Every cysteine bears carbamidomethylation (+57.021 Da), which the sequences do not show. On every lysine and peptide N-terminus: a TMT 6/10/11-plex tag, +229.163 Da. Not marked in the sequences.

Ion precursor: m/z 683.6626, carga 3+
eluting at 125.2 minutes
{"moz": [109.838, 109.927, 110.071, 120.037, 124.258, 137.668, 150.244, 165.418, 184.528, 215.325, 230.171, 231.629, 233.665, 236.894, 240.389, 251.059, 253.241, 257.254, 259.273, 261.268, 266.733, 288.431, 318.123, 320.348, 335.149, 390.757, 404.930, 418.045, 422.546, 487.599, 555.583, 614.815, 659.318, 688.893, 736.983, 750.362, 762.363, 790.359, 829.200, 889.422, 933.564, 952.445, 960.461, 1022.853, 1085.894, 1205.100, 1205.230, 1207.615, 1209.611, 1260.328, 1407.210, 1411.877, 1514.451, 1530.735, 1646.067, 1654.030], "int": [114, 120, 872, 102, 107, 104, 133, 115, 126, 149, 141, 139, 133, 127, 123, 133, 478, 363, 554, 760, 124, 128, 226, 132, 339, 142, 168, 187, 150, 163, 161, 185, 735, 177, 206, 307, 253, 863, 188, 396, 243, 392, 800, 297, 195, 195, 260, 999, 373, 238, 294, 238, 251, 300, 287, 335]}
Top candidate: NEEGMVAHEFILDCR
Chance of being right: 0.90
PTMs: only the fixed ones
Molecular formula: C84[13C]4H138N23[15N]O28S2
Calculated mass: 2047.9658 Da
Precursor mass error: +0.1 ppm
Share of listed intensity explained: 32%
Cleavages seen: 6 of 14
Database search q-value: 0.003
Source protein: Glycine cleavage system P protein (MGAL_10B068987, A0A8B6EPE6)
Protein positions: 467-481
Observed mass: 2047.966 Da
Order not fixed by the main ion series: N1-G4, E9-D13, C14-R15
Fragment annotation: 110.07 imm. H, 230.17 whole tag, 318.12 y2-NH3, 335.15 y2, 659.32 b4, 762.36 a5, 790.36 b5, 889.42 b6, 952.45 y7, 960.46 b7

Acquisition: Sample species: Mytilus galloprovincialis. Experimental condition: run type: fraction series; material: gills; mixed conditions: control, solvent control (acetone) and TDCPP 10 µg/L at 7 and 28 days; extract: high pH reversed-phase peptide fraction; fraction: fraction 2. The peptides result from digestion with trypsin. Measured on LTQ Orbitrap Elite.